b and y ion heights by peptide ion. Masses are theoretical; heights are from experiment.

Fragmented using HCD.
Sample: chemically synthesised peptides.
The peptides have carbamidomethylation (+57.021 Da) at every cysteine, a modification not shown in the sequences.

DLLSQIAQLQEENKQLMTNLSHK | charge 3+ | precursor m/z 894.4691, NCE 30
147.113 | 31 (y1)
229.118 | 927 (b2)
284.172 | 93 (y2)
342.202 | 453 (b3)
371.204 | 113 (y3)
429.234 | 165 (b4)
484.288 | 51 (y4)
557.293 | 144 (b5)
598.331 | 62 (y5)
600.332 | 21 (y10^2+)
657.353 | 51 (y11^2+)
670.377 | 134 (b6)
699.378 | 134 (y6)
721.875 | 31 (y12^2+)
741.414 | 41 (b7)
786.396 | 82 (y13^2+)
830.419 | 155 (y7)
850.425 | 144 (y14^2+)
869.473 | 21 (b8)
869.952 | 10 (b15^2+)
906.967 | 216 (y15^2+)
926.494 | 31 (b16^2+)
943.503 | 82 (y8)
970.997 | 227 (y16^2+)
982.557 | 41 (b9)
1006.515 | 999 (y17^2+)
1063.057 | 536 (y18^2+)
1071.562 | 62 (y9)
1127.086 | 258 (y19^2+)
1170.602 | 659 (y20^2+)
1227.145 | 144 (y21^2+)
1313.699 | 21 (y11)

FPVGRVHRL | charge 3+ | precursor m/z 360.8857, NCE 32
132.102 | 40 (y1)
288.203 | 40 (y2)
369.230 | 430 (y6^2+)
418.764 | 999 (y7^2+)
425.262 | 70 (y3)
467.291 | 739 (y8^2+)
524.330 | 110 (y4)

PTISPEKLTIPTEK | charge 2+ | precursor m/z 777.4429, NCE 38
147.113 | 210 (y1)
199.108 | 759 (b2)
276.155 | 190 (y2)
312.192 | 120 (b3)
377.203 | 170 (y3)
399.224 | 170 (b4)
465.287 | 20 (y8^2+)
474.256 | 999 (y4)
578.335 | 80 (y10^2+)
587.340 | 140 (y5)
621.851 | 60 (y11^2+)
625.319 | 30 (b6)
688.388 | 110 (y6)
728.917 | 30 (y13^2+)
753.414 | 70 (b7)
801.472 | 120 (y7)
866.498 | 60 (b8)
929.567 | 70 (y8)
967.546 | 90 (b9)
1080.630 | 60 (b10)
1155.662 | 190 (y10)
1242.694 | 100 (y11)

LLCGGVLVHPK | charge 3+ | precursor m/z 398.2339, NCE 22
147.113 | 20 (y1)
227.175 | 200 (b2)
240.650 | 20 (y4^2+)
244.166 | 250 (y2)
297.192 | 120 (y5^2+)
346.726 | 10 (y6^2+)
375.237 | 20 (y7^2+)
381.224 | 150 (y3)
387.206 | 40 (b3)
403.748 | 110 (y8^2+)
480.293 | 280 (y4)
483.763 | 999 (y9^2+)
501.249 | 90 (b5)
540.305 | 220 (y10^2+)
593.377 | 310 (y5)
600.317 | 100 (b6)
692.445 | 30 (y6)
713.401 | 20 (b7)
749.467 | 60 (y7)
806.488 | 90 (y8)

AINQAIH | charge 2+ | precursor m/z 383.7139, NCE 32
156.077 | 999 (y1)
185.128 | 190 (b2)
269.161 | 350 (y2)
340.198 | 190 (y3)
427.230 | 90 (b4)
468.257 | 40 (y4)
582.299 | 240 (y5)

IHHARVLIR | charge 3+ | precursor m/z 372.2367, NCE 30
175.119 | 300 (y1)
251.150 | 160 (b2)
288.203 | 20 (y2)
328.732 | 20 (y5^2+)
357.712 | 20 (b6^2+)
364.250 | 210 (y6^2+)
388.209 | 10 (b3)
401.287 | 30 (y3)
414.254 | 10 (b7^2+)
432.780 | 999 (y7^2+)
500.355 | 30 (y4)
501.309 | 330 (y8^2+)

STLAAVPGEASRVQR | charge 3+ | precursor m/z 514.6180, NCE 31
175.119 | 60 (y1)
189.087 | 100 (b2)
302.171 | 50 (b3)
358.712 | 30 (y6^2+)
373.208 | 30 (b4)
423.233 | 60 (y7^2+)
444.245 | 10 (b5)
500.270 | 719 (y9^2+)
549.804 | 240 (y10^2+)
585.323 | 679 (y11^2+)
620.841 | 999 (y12^2+)
677.383 | 470 (y13^2+)
697.388 | 50 (b8)
902.480 | 10 (y8)
999.533 | 60 (y9)

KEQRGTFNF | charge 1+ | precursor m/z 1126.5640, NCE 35
258.145 | 30 (b2)
280.129 | 30 (y2)
386.203 | 70 (b3)
427.198 | 20 (y3)
542.305 | 440 (b4)
599.326 | 50 (b5)
700.374 | 30 (b6)
741.368 | 90 (y6)
847.442 | 70 (b7)
869.426 | 999 (y7)
961.485 | 260 (b8)
998.469 | 40 (y8)